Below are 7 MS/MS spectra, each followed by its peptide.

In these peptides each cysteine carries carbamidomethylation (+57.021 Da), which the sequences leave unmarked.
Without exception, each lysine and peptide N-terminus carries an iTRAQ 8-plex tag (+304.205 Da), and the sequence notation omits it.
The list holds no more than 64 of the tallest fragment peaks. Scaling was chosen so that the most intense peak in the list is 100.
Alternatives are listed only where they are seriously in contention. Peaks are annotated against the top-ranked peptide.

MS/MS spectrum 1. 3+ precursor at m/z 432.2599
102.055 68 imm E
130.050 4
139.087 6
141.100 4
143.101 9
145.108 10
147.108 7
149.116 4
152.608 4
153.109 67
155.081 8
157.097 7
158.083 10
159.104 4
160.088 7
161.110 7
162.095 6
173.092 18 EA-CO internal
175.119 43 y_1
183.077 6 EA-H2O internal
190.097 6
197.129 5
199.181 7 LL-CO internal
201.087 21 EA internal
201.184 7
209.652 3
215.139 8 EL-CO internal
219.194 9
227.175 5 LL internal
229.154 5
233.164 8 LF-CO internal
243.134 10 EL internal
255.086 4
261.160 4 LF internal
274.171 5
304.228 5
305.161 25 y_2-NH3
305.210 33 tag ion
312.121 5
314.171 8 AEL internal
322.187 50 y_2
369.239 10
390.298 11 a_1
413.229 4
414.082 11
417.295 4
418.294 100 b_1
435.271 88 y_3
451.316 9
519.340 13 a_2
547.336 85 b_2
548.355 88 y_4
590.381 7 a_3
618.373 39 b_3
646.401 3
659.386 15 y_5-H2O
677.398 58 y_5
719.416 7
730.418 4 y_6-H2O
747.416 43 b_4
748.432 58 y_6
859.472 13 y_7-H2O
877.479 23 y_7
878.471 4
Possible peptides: {"LEAELLFR": "99%"}
Molecular formula: C53[13C]7H99N14[15N]O16; Precursor error: -1.6 ppm; Matched intensity: 78%

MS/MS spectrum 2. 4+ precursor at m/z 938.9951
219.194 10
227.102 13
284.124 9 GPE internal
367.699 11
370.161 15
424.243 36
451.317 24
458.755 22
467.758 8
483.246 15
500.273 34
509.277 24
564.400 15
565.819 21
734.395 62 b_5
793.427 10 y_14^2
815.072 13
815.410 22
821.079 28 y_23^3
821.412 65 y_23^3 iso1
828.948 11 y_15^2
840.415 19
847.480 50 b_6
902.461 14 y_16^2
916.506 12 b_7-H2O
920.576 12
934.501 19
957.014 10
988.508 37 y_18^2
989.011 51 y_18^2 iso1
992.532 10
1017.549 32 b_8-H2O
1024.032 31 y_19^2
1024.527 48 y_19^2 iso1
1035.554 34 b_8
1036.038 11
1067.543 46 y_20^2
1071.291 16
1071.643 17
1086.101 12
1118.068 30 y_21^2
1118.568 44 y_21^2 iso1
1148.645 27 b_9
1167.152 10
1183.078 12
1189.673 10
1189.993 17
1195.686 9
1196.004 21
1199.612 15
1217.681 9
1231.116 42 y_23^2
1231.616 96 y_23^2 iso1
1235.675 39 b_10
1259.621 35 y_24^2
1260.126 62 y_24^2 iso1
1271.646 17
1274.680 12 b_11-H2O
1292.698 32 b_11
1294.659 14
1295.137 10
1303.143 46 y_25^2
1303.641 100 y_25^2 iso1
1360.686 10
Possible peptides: {"SEGGVISTLSGPETSATAM[Oxidation]AGDVLIEELDRIASR": "90%"}
Molecular formula: C150[13C]7H266N43[15N]O59S; Precursor error: +11.2 ppm; Matched intensity: 66%

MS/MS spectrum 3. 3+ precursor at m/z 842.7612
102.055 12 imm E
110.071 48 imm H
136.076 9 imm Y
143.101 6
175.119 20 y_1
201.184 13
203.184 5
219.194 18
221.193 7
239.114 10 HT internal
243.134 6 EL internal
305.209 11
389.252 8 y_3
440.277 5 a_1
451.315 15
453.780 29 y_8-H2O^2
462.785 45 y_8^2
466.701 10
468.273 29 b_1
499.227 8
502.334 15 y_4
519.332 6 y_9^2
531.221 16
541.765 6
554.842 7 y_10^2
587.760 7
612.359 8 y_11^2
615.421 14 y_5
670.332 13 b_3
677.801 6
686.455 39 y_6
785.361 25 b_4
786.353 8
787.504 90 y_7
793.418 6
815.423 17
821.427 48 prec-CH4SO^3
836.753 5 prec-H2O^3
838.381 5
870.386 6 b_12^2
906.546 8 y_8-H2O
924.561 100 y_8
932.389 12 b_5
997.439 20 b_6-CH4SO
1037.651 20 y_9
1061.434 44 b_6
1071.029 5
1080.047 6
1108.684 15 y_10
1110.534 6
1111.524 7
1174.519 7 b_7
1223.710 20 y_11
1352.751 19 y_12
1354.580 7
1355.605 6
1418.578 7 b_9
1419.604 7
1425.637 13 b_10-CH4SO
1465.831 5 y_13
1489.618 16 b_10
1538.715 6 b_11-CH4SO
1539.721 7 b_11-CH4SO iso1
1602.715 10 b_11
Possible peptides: {"YSDDM[Oxidation]ELEDAIHTALLTLR": "99%"}
Molecular formula: C102[13C]7H176N27[15N]O38S; Precursor error: -0.3 ppm; Matched intensity: 80%

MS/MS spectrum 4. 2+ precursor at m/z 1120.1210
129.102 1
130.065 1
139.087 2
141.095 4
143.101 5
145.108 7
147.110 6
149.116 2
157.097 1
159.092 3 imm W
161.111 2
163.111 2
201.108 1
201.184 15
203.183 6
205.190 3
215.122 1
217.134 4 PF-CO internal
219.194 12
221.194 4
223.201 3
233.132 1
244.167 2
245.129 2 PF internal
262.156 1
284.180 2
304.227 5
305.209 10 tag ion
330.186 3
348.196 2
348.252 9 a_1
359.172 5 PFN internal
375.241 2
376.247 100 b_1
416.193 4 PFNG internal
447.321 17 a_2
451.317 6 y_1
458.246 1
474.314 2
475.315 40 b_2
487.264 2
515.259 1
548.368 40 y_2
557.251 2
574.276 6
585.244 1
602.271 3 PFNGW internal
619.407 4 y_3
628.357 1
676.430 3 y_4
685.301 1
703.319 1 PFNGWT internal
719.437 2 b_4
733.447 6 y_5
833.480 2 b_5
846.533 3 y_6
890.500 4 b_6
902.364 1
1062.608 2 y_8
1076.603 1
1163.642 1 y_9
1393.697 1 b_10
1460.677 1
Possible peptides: {"AVPFNGWTSELGGAPK": "99%"}
Molecular formula: C89[13C]14H159N25[15N]2O28; Precursor error: +0.7 ppm; Matched intensity: 70%

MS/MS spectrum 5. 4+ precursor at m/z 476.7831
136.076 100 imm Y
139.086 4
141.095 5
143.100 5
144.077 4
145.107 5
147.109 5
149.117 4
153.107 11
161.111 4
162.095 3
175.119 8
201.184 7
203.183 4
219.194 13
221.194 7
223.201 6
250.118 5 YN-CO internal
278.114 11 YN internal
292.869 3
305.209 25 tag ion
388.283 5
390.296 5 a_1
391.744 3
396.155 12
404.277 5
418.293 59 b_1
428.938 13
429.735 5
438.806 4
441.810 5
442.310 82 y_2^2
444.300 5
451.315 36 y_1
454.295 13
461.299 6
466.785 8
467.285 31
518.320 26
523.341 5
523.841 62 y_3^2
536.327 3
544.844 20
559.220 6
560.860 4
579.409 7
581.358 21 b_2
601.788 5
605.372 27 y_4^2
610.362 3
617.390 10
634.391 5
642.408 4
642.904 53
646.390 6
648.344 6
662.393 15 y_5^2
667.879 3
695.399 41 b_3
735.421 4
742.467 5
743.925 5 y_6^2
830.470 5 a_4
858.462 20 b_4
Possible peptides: {"IYNYYKK": "90%"}
Molecular formula: C70[13C]21H142N19[15N]3O21; Precursor error: -15.9 ppm; Matched intensity: 57%

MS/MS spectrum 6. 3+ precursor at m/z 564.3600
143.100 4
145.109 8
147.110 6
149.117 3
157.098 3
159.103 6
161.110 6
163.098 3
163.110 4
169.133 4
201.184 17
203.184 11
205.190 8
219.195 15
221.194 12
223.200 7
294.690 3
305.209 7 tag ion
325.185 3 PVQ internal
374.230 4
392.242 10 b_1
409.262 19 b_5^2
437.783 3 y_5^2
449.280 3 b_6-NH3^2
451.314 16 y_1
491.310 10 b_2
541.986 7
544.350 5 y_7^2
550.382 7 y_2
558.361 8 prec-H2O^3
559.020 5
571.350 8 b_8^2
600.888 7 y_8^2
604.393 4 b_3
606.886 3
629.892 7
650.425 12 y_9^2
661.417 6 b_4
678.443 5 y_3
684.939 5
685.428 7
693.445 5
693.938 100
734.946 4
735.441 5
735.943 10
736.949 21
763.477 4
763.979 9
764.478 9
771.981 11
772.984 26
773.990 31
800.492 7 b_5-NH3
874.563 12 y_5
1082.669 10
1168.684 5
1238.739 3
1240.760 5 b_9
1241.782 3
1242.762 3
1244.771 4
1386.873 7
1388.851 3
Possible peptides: {"SVLGRPVQVK": "99%"}
Molecular formula: C62[13C]14H135N21[15N]2O19; Precursor error: -7.9 ppm; Matched intensity: 27%

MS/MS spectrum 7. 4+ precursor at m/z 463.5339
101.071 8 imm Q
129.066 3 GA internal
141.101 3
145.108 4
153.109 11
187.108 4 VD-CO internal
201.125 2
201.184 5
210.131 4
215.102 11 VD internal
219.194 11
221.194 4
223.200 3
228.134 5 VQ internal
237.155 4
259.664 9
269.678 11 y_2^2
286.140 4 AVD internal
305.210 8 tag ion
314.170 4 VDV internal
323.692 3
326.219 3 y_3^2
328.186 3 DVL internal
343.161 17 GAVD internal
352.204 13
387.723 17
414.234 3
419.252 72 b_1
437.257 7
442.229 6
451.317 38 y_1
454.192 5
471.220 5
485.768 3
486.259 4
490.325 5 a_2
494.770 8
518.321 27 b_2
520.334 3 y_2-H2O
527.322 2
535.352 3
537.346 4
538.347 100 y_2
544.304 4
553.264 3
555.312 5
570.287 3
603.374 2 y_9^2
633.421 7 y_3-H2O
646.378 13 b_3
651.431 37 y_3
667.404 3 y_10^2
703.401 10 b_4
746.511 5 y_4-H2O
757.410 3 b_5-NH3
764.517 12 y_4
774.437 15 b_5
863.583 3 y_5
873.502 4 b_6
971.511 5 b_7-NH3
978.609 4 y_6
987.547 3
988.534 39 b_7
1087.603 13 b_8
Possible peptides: {"NVQGAVDVLLSK": "99%"}
Molecular formula: C68[13C]14H143N21[15N]2O24; Precursor error: -1.2 ppm; Matched intensity: 76%

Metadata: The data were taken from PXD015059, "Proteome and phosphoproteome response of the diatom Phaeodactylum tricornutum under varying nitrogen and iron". Species: Phaeodactylum tricornutum. Cleavage enzyme: trypsin. Run on LTQ Orbitrap Velos.